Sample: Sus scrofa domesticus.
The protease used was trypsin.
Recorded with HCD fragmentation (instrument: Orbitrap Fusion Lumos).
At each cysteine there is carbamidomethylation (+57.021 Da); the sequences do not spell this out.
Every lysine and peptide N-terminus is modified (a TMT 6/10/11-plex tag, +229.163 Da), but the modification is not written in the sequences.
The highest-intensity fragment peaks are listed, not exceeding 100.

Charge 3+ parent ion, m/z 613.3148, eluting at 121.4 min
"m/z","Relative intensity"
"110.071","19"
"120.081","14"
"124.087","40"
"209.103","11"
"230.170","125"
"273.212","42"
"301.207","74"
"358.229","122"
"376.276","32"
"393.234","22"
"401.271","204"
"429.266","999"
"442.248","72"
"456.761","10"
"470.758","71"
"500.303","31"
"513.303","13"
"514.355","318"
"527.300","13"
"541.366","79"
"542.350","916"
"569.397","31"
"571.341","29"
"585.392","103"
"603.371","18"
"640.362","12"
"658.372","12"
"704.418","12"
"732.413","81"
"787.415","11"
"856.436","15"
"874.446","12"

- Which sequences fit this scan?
  #1 AGAAASESLFISNHAY 0.99

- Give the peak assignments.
  301.207  b1
358.229  b2
429.266  b3
500.303  b4
571.341  b5
658.372  b6
787.415  b7
874.446  b8
640.362  b6-18
856.436  b8-18
273.212  a1
401.271  a3
209.103  internal HA
110.071  Imm-H
120.081  Imm-F
230.170  whole tag

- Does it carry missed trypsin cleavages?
  No missed sites.